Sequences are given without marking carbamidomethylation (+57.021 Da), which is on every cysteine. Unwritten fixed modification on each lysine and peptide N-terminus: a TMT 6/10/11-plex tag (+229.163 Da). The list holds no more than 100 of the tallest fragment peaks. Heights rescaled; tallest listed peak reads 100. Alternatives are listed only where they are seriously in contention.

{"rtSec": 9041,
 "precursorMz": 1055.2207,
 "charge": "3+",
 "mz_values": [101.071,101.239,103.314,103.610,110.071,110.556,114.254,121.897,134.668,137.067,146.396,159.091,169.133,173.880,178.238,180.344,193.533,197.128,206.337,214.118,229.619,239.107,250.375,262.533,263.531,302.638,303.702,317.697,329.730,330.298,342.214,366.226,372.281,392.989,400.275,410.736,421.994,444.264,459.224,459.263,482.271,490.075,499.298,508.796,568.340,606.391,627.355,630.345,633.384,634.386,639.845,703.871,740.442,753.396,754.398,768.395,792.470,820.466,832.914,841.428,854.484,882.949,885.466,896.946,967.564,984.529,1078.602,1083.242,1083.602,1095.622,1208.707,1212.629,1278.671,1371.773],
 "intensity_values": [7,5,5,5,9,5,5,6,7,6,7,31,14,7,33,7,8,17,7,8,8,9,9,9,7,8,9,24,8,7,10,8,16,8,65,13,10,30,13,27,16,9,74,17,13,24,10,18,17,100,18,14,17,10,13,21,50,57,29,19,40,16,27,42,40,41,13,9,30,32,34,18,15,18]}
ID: GLPHWPVFDQEEQYLQLNLQPAVGR
Est. probability: 0.99
Modified residues: only the fixed ones
Explained intensity: 65%
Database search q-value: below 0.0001
Order taken from the database: G1-L2, P3-H4, F8-D9, P21-R25
Peak assignments: 101.071 imm. Q, 110.071 imm. H, 159.091 imm. W, 169.133 internal PV-CO, 197.128 internal PV, 317.697 b(4)^2+, 372.281 a(2), 400.275 b(2), 410.736 b(5)^2+, 459.224 internal PVFD, 459.263 b(6)^2+, 482.271 y(5)-NH3, 499.298 y(5), 508.796 b(7)^2+, 606.391 a(4), 627.355 y(6), 634.386 b(4), 639.845 b(9)^2+, 703.871 b(10)^2+, 740.442 y(7), 768.395 b(11)^2+, 792.470 a(5), 820.466 b(5), 832.914 b(12)^2+, 854.484 y(8), 896.946 b(13)^2+, 967.564 y(9), 1078.602 y(10)-NH3, 1095.622 y(10), 1208.707 y(11), 1278.671 b(9), 1371.773 y(12)

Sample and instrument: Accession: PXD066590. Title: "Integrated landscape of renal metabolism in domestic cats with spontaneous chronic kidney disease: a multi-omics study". This one is from Felis catus. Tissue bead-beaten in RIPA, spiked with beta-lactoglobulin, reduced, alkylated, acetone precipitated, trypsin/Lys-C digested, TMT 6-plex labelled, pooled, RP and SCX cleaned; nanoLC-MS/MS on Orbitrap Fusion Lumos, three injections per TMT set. Recorded for this sample: material: kidney cortex. The proteins were cleaved with trypsin. For these measurements the instrument was Orbitrap Fusion Lumos.